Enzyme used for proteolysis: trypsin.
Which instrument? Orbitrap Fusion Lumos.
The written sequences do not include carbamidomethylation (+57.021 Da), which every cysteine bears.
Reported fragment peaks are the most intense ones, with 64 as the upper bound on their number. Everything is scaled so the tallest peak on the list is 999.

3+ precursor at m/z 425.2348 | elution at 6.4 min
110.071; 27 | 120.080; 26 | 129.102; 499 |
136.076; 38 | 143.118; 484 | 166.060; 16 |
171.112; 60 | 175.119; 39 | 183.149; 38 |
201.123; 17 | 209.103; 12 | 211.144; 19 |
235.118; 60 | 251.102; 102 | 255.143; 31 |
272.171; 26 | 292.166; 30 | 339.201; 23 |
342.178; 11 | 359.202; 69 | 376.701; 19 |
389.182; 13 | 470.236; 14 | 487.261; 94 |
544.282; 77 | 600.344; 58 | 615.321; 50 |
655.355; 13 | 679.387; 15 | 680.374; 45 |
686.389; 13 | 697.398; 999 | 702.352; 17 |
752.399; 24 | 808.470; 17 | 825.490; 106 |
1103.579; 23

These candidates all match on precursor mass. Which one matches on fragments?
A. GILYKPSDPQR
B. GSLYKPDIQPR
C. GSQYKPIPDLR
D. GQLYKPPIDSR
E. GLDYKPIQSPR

Choice E, GLDYKPIQSPR. Looking at matched b and y ions, we get 3 for A, 2 for B, 1 for C, 1 for D and 9 for E.

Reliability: 0.99
Ions assigned: y(6) (697.398) | a(2) (143.118) | y(7) (825.490) | y(4) (487.261) | y(3) (359.202) | b(2) (171.112) | y(5) (600.344) | y(6)-NH3 (680.374) | y(1) (175.119) | int PI-CO (183.149) | Y immonium (136.076) | y(2)-NH3 (255.143) | y(5)-NH3(2+) (292.166) | y(2) (272.171) | int PIQ (339.201) | y(9) (1103.579) | int PI (211.144) | y(7)-NH3 (808.470) | y(6)-H2O (679.387) | y(4)-NH3 (470.236) | y(3)-NH3 (342.178)